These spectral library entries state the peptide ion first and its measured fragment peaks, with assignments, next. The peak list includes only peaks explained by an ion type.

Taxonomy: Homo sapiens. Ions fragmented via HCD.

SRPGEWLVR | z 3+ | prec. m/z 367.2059
155.082|8(internal PG)  158.093|4(y1-NH3)  159.092|47(Imm-W)  175.119|34(y1)  185.165|4(internal LV-CO)  194.140|4(y3++)  213.160|3(internal LV)  227.114|40(b2-NH3)  244.141|29(b2)  257.161|7(y2-NH3)
264.133|4(b5++)  272.176|3(internal WL-CO)  274.188|86(y2)  278.666|14(y4-NH3++)  284.125|20(internal PGE)  300.171|2(internal WL)  357.173|4(b6++)  370.247|2(y3-NH3)  387.272|100(y3)  398.216|19(b4)
413.714|3(b7++)  419.733|2(y7-H2O++)  428.738|3(y7++)  470.204|8(internal PGEW)  499.263|15(a5)  527.259|79(b5)  573.352|42(y4)  685.340|4(a6)  695.326|3(b6-H2O)  713.338|26(b6)
741.404|2(y6-H2O)  759.420|3(y6)
Confidence: very high, 99%

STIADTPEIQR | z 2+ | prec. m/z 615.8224
157.134|8(internal IA-CO)  161.093|9(a2)  175.120|6(y1)  185.129|9(internal IA)  189.088|25(b2)  284.161|69(b3-H2O)  300.157|8(internal IAD)  302.171|24(b3)  373.209|14(b4)  589.291|11(b6)
642.358|100(y5)  743.408|42(y6)  840.427|10(y7-H2O)  858.437|78(y7)  911.465|14(y8-H2O)  929.476|87(y8)  1042.552|9(y9)
Confidence: very high, 99%